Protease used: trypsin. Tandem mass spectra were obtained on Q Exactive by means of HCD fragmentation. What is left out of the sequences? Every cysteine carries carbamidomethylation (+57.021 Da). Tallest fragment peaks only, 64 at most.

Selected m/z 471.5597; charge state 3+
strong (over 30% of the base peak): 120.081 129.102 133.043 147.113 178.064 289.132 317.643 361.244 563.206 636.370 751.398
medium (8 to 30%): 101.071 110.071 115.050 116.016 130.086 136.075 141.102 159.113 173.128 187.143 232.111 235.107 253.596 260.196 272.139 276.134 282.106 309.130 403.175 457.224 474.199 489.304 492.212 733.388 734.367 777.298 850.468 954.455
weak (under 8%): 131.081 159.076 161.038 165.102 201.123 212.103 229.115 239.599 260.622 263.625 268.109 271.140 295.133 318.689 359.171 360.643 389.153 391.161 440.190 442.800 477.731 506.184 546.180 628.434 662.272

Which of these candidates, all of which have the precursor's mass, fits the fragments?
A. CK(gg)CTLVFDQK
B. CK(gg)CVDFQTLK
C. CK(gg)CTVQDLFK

Answer: B
The b and y ion matches total 5 for A, 14 for B and 5 for C.

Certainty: 0.99
Fragment ions: 120.08 is immonium F; 636.37 is y5; 751.40 is y6; 147.11 is y1; 133.04 is a1; 129.10 is y1-18; 361.24 is y3; 563.21 is b3; 130.09 is y1-17; 489.30 is y4; 260.20 is y2; 403.18 is b2; 276.13 is internal FQ; 777.30 is b5; 101.07 is immonium Q; 492.21 is internal DFQT; 282.11 is b3(2+); 850.47 is y7; 733.39 is y6-18; 734.37 is y6-17; 662.27 is b4; 318.69 is y5(2+); 546.18 is b3-17; 389.15 is b5(2+); 391.16 is internal DFQ